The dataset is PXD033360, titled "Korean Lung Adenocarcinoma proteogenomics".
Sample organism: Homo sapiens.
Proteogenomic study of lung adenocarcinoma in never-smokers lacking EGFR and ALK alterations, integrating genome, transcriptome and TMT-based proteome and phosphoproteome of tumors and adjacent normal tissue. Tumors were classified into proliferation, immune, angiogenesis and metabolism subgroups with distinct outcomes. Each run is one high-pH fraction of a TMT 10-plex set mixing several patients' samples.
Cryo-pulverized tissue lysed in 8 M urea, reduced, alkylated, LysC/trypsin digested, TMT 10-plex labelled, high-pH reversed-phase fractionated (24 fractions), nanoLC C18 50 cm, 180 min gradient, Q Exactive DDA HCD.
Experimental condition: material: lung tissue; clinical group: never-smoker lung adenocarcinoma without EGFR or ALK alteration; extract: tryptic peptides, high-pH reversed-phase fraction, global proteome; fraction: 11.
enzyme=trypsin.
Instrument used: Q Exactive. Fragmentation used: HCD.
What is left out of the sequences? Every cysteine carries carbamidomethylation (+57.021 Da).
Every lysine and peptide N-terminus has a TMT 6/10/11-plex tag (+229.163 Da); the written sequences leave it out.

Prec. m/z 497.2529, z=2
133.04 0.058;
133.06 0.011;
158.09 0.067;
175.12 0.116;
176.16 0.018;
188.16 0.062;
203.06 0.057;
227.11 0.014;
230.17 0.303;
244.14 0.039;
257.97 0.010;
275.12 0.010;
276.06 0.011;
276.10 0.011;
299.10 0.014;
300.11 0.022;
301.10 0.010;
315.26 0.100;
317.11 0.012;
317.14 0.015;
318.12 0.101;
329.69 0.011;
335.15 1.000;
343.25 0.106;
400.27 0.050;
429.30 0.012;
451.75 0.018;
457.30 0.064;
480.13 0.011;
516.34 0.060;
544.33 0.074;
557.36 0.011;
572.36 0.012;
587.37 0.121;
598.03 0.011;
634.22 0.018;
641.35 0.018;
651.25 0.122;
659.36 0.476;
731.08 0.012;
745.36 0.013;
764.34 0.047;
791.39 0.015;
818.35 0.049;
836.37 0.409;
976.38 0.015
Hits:
* LGGSDCR (99%)
Chemical formula: C36[13C]4H69N12[15N]O14S | Monoisotopic mass: 992.4912 Da | Error: +0.0 ppm | Share of listed intensity explained: 73% | Cleavages seen: 6 of 6 | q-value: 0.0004 | Organism: Homo sapiens | Neutral mass: 992.491 Da | Residues the ladder does not order: none
Fragment ions:
- 133.04: imm. C(cam)
- 158.09: y(1)-NH3
- 175.12: y(1)
- 230.17: intact tag
- 276.06: internal-DC
- 315.26: a(1)
- 317.11: internal-GGSD
- 317.14: y(2)-H2O
- 318.12: y(2)-NH3
- 335.15: y(2)
- 343.25: b(1)
- 400.27: b(2)
- 429.30: a(3)
- 457.30: b(3)
- 516.34: a(4)
- 544.33: b(4)
- 634.22: y(6)-NH3
- 641.35: b(5)-H2O
- 651.25: y(6)
- 659.36: b(5)